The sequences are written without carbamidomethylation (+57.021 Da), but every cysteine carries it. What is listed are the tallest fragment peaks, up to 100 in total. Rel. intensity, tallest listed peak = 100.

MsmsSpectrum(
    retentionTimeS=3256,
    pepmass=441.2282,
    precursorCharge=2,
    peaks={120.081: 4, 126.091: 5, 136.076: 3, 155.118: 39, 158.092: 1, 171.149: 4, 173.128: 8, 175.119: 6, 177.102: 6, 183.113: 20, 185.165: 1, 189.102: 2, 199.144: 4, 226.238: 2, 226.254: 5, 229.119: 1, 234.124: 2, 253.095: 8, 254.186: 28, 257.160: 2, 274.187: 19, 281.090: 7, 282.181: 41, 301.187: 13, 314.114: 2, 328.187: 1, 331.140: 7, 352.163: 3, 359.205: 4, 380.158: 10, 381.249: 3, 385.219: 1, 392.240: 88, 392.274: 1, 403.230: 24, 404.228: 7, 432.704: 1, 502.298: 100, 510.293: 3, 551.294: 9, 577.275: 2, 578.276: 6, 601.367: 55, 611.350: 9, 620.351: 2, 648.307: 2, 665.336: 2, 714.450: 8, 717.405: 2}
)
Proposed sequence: S(ph)LVVEVR
Assignment confidence: very strong, 99%
Mods: phosphorylation on S1; Chemical formula: C35H65N10O14P; Precursor error: -0.1 ppm; Cleavages seen: 6 of 6; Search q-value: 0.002; Observed mass: 880.442 Da
Peak identities:
175.119 → y1
274.187 → y2
403.230 → y3
502.298 → y4
601.367 → y5
301.187 → y5++
714.450 → y6
281.090 → b2
380.158 → b3
158.092 → y1-NH3
257.160 → y2-NH3
385.219 → y3-H2O
183.113 → b2-H3PO4
282.181 → b3-H3PO4
381.249 → b4-H3PO4
510.293 → b5-H3PO4
253.095 → a2
352.163 → a3
392.240 → precursor-H3PO4++
171.149 → int. VV-CO
199.144 → int. VV
229.119 → int. VE
328.187 → int. VVE

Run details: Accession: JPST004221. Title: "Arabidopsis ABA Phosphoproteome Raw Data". The biological material was derived from Arabidopsis thaliana. Conditions of this sample: strain: Col-0; genotype: wild type; material: shoot; treatment: abscisic acid (ABA); dose: 50 µM; time: 90 min; extract: phosphopeptide enrichment (HAMMOC). enzyme=trypsin. Fragmentation by HCD; spectra measured on Q Exactive.